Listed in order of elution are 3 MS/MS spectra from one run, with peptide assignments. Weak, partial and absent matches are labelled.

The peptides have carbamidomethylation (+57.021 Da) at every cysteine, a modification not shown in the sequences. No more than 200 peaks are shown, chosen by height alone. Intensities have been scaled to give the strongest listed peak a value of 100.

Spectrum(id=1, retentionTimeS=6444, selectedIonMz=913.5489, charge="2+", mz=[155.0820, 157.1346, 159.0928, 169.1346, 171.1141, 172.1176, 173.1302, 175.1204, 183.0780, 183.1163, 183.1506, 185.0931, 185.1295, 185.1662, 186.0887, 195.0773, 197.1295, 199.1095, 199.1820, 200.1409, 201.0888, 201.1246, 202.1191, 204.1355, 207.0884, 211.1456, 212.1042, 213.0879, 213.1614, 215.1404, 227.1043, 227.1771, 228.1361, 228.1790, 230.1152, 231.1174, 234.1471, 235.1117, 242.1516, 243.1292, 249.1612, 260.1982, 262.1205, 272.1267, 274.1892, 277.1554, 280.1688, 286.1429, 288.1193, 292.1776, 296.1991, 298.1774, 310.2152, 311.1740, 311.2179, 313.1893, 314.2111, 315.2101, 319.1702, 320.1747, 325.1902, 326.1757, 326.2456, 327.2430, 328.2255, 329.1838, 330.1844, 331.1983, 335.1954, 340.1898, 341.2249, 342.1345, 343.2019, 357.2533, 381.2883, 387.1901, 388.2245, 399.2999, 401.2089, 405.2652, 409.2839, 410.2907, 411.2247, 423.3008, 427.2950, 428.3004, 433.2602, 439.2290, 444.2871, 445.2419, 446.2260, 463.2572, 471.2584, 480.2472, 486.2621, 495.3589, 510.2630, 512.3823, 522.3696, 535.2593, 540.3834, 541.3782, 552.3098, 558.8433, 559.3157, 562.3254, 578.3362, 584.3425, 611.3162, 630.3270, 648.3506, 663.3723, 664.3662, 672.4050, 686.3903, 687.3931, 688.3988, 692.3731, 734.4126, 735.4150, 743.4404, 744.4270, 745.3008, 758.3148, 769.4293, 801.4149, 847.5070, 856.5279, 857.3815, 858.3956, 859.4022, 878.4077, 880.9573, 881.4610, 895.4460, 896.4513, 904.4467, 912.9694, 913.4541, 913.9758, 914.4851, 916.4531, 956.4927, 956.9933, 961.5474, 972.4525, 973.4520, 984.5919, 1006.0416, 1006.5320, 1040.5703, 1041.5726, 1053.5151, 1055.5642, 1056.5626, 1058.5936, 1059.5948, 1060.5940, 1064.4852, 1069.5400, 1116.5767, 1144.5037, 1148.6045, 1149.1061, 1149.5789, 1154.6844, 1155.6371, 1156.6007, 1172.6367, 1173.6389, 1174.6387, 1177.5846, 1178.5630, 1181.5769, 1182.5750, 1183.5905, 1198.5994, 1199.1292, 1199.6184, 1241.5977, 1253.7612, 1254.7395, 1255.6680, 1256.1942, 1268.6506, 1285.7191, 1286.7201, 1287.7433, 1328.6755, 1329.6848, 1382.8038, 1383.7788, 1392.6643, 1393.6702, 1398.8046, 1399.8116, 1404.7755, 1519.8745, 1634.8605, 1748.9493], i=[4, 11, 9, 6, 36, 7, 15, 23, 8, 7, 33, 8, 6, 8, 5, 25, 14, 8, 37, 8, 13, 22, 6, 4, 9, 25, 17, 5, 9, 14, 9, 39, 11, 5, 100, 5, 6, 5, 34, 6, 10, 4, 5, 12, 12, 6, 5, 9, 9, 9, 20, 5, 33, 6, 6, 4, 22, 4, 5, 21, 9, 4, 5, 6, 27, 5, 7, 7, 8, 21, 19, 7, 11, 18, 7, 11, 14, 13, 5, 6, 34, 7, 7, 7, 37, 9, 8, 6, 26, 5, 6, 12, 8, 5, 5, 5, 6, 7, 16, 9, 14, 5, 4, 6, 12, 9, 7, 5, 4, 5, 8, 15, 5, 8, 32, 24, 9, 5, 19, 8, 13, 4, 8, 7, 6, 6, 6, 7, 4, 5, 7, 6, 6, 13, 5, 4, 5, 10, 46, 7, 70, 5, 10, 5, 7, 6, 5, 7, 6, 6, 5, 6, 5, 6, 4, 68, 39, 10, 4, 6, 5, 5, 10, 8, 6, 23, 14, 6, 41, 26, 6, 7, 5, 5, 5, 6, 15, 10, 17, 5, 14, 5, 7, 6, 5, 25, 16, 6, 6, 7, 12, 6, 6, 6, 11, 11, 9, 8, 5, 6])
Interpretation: ILTVLINPNIATVQTSK with an M+1 precursor (0.99)
Chemical formula: C82H145N21O25; Monoisotopic mass: 1824.0720 Da; Stretches of unproven order: N9-I10, S16-K17
Assigned peaks: a2 (199.1820), b2 (227.1771), b2 isotope (228.1790), y2 (234.1471), internal LTV-H2O (296.1991), b3-H2O (310.2152), internal TVQ-H2O (311.1740), b3-H2O isotope (311.2179), internal LTV (314.2111), internal INP (325.1902), internal VLI (326.2456), b3 (328.2255), internal TVQ (329.1838), y3 (335.1954), a4 (399.2999), b4-H2O (409.2839), b4-H2O isotope (410.2907), b4 (427.2950), b4 isotope (428.3004), y4-H2O (445.2419), y4-NH3 (446.2260), y4 (463.2572), a5 (512.3823), b5-H2O (522.3696), b5 (540.3834), y5 (562.3254), y6 (663.3723), y7 (734.4126), y7 isotope (735.4150), y9 (961.5474), y10-NH3 (1041.5726), y10 (1058.5936), y10 isotope (1059.5948), y10 2nd isotope (1060.5940), y11 (1172.6367), y11 isotope (1173.6389), y11 2nd isotope (1174.6387), y12 (1285.7191), y12 isotope (1286.7201), y13 (1398.8046), y13 isotope (1399.8116)

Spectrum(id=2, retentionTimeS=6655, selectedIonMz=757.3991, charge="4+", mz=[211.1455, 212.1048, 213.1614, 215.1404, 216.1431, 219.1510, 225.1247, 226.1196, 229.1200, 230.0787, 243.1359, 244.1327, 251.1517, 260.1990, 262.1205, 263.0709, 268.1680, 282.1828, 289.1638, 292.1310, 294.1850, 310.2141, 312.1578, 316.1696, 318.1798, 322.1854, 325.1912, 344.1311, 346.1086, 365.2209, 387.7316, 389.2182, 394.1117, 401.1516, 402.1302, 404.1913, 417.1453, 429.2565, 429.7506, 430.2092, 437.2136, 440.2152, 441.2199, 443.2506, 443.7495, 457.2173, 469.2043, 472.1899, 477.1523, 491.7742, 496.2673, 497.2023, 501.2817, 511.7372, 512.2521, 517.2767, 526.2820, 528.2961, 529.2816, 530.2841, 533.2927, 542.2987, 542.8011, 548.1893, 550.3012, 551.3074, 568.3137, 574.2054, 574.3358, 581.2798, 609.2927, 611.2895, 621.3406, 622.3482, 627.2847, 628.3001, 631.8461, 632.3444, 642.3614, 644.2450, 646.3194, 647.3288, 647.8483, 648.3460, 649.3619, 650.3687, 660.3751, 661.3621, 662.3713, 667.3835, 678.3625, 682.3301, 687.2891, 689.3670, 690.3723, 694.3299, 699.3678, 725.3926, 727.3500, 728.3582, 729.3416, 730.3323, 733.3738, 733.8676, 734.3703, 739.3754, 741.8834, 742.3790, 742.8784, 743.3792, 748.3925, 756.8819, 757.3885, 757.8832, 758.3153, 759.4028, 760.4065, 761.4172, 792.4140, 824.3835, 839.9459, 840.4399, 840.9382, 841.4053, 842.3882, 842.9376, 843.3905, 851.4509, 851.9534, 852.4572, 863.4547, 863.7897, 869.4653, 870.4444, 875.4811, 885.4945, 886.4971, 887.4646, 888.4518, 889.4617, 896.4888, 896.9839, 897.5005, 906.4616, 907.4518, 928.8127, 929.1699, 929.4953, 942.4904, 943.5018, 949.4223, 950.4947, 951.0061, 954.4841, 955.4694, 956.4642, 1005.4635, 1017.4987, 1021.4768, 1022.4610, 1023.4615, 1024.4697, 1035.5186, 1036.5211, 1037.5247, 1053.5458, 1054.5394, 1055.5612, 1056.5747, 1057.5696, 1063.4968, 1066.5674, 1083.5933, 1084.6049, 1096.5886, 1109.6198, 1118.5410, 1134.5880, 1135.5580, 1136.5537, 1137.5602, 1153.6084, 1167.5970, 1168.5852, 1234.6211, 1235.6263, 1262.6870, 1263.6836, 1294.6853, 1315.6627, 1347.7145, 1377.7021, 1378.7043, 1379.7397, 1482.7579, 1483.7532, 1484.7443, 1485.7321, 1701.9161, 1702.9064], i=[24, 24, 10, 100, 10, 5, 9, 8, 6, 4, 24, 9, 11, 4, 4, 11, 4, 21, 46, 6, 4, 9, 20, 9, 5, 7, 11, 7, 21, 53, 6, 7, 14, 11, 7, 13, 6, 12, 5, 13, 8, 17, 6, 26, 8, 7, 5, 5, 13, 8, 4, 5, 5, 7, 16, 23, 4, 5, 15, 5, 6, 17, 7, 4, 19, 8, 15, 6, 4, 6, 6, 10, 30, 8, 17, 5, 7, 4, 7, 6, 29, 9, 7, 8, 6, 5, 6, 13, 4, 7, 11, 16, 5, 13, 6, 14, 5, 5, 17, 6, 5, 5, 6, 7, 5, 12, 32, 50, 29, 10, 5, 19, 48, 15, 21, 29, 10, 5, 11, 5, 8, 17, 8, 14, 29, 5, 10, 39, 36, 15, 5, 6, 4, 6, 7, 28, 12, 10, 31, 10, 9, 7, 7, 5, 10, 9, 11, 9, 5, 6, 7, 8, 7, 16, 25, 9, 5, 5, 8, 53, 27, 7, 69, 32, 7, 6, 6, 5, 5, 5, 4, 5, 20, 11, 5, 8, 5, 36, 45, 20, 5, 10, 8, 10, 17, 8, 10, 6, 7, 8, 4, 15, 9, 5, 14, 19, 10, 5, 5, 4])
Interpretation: HLADLAGNN[Deamidated]DIVLPVPAFNVINGGSHAGNK with an M+1 precursor (0.80); or HLADLAGN[Deamidated]NDIVLPVPAFNVINGGSHAGNK with an M+1 precursor (0.10)
Assigned peaks (first sequence): y2-NH3 (244.1327), b2 (251.1517), internal VPA (268.1680), internal PVP (294.1850), internal VLP (310.2141), internal PAF (316.1696), y3 (318.1798), b3 (322.1854), internal PVPA (365.2209), y4 (389.2182), internal GNN[Deamidated]D (402.1302), internal PAFN (430.2092), b4 (437.2136), b10++ (511.7372), y5 (526.2820), internal PAFNV (529.2816), internal PAFNV isotope (530.2841), b5 (550.3012), b5 isotope (551.3074), b12-NH3++ (609.2927), b6 (621.3406), b6 isotope (622.3482), a7 (650.3687), b7 (678.3625), y8 (727.3500), y8 isotope (728.3582), y15-NH3++ (733.3738), y15++ (741.8834), y15++ isotope (742.3790), y15++ 2nd isotope (742.8784), y15++ 3rd isotope (743.3792), b8 (792.4140), y9-NH3 (824.3835), y17++ (839.9459), y17++ isotope (840.4399), y17++ 2nd isotope (840.9382), y9 (841.4053), y18++ (896.4888), y18++ isotope (896.9839), y10 (954.4841), b10 (1022.4610), b10 isotope (1023.4615), b10 2nd isotope (1024.4697), y11 (1053.5458), b11 (1135.5580), b11 isotope (1136.5537), b11 2nd isotope (1137.5602), y12 (1167.5970), b12 (1234.6211), b12 isotope (1235.6263), b13 (1347.7145), y15 (1482.7579), y15 isotope (1483.7532), y15 2nd isotope (1484.7443)

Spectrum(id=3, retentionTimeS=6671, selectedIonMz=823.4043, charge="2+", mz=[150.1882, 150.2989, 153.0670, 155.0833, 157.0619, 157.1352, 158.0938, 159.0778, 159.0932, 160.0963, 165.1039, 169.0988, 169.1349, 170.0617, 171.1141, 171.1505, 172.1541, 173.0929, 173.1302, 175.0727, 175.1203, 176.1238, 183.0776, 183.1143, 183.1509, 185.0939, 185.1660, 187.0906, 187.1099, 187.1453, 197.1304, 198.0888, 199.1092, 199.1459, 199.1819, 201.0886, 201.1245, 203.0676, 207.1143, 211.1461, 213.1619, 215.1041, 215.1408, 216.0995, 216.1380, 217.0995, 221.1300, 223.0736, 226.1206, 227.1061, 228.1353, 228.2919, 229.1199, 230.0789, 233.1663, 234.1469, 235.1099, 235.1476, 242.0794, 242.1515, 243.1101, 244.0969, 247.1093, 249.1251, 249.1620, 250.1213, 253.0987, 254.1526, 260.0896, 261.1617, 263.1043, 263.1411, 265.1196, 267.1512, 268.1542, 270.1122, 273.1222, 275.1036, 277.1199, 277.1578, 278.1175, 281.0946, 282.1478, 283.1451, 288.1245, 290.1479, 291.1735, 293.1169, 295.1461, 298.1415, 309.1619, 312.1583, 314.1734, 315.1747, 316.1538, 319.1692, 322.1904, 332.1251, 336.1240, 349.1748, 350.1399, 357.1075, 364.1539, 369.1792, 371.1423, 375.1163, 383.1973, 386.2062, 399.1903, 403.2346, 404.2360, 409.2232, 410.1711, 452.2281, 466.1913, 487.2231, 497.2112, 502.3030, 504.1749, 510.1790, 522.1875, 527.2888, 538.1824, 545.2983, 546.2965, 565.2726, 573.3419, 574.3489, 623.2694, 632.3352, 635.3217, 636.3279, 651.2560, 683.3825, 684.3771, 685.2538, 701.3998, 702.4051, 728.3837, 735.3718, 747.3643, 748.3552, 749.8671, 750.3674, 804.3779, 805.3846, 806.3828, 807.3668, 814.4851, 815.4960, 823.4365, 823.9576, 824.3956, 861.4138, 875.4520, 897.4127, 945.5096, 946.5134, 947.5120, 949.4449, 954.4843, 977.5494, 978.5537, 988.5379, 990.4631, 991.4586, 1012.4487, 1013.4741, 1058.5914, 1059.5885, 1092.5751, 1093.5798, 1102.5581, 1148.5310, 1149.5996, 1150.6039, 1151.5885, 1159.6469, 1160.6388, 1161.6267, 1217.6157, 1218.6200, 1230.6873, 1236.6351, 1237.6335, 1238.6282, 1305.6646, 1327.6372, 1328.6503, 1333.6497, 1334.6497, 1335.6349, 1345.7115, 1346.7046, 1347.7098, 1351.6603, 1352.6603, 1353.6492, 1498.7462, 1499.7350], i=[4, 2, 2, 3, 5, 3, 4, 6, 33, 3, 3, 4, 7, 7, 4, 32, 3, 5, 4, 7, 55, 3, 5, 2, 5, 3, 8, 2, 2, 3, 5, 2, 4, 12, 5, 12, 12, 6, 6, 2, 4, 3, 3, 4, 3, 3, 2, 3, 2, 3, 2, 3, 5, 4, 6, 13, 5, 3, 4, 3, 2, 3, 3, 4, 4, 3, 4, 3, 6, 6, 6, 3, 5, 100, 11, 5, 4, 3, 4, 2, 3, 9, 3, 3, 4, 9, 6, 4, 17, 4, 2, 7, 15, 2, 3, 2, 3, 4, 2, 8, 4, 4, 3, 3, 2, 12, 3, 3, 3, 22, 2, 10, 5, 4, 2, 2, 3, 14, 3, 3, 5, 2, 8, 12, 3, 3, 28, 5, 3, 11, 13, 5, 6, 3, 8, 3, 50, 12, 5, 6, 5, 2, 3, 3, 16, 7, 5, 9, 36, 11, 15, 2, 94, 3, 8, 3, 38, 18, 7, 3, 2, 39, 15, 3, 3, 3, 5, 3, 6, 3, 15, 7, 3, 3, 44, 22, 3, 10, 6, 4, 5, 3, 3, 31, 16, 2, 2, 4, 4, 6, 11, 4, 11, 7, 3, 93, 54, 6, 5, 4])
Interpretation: FFN[Deamidated]SGDYIQAVLDR (0.99)
Chemical formula: C75H108N18O24; Monoisotopic mass: 1644.7784 Da; Mass error: +9.5 ppm; Stretches of unproven order: none
Assigned peaks: y1-NH3 (158.0938), internal AV (171.1141), internal N[Deamidated]S-CO (175.0727), y1 (175.1203), y1 isotope (176.1238), internal VL-CO (185.1660), internal LD-CO (201.1245), internal N[Deamidated]S (203.0676), internal VL (213.1619), internal LD (229.1199), internal FN[Deamidated]-CO (235.1099), internal N[Deamidated]SG-H2O (242.0794), internal IQ (242.1515), internal YI-CO (249.1620), internal N[Deamidated]SG (260.0896), internal FN[Deamidated] (263.1043), a2 (267.1512), a2 isotope (268.1542), y2-NH3 (273.1222), internal YI (277.1578), y2 (290.1479), b2 (295.1461), internal FN[Deamidated]S-H2O (332.1251), internal GDY (336.1240), internal FN[Deamidated]S (350.1399), internal N[Deamidated]SGD (375.1163), y3-NH3 (386.2062), y3 (403.2346), y3 isotope (404.2360), b3 (410.1711), b4 (497.2112), y4 (502.3030), y5 (573.3419), y5 isotope (574.3489), y6-H2O (683.3825), y6-NH3 (684.3771), y6 (701.3998), y6 isotope (702.4051), y13++ (749.8671), y13++ isotope (750.3674), y7 (814.4851), y8 (977.5494), y8 isotope (978.5537), y9 (1092.5751), y9 isotope (1093.5798), y10 (1149.5996), y10 isotope (1150.6039), y11 (1236.6351), y11 isotope (1237.6335), y11 2nd isotope (1238.6282), y12-H2O (1333.6497), y12 (1351.6603), y12 isotope (1352.6603)

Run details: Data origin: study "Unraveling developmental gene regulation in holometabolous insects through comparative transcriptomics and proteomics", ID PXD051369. Sample species: Bombyx mori. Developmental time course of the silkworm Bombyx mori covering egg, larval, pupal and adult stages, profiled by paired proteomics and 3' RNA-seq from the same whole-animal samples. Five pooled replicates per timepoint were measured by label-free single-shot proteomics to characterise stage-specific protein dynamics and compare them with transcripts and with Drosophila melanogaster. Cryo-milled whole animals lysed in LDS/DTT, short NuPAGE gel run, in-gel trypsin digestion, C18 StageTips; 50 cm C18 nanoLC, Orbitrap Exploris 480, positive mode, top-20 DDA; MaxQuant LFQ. The sample: material: whole animal; time: egg, freshly laid (white); stage: egg. Digestion of the proteins employed trypsin. Acquired on Orbitrap Exploris 480 with HCD.